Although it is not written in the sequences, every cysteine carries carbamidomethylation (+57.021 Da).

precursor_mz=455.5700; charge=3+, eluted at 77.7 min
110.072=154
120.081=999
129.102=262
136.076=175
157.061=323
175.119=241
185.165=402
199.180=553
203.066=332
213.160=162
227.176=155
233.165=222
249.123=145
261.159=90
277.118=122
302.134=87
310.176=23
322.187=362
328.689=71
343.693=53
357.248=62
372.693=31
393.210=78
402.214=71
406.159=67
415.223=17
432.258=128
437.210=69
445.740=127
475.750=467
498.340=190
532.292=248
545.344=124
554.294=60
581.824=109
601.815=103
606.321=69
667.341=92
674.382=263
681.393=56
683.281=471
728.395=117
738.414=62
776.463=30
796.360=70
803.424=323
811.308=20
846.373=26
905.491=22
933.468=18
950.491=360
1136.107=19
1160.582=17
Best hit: SDVIFEEIKER (90%)
Calculated monoisotopic mass: 1363.6983 Da | Mass error: -7.4 ppm | Cleavages seen: 8 of 10 | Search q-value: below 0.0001 | Source protein: Non-specific lipid-transfer protein-like 1 (nlt-1, Q23655) | Location: 5-15 | Protein's organism: Caenorhabditis elegans | Observed mass: 1363.688 Da | Residues the ladder does not order: S1-D2, K9-E10
Marked peaks: 120.081 [immonium F] | 475.750 [y7++] | 185.165 [internal-VI-CO] | 950.491 [y7] | 203.066 [b2] | 803.424 [y6] | 674.382 [y5] | 532.292 [y8++] | 175.119 [y1] | 233.165 [internal-IF-CO] | 213.160 [internal-VI] | 249.123 [internal-FE-CO] | 432.258 [y3] | 545.344 [y4] | 277.118 [internal-FE] | 581.824 [y9++] | 261.159 [internal-IF] | 302.134 [b3] | 393.210 [y6-H2O++] | 402.214 [y6++] | 328.689 [y5-H2O++] | 406.159 [internal-FEE] | 933.468 [b8] | 415.223 [b4]

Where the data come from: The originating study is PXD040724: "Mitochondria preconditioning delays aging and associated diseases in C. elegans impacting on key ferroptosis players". The sample was obtained from Caenorhabditis elegans. Experimental condition: material: whole worms; extract: tryptic digest of worm lysate. Digestion protease: trypsin. Data were collected on Q Exactive.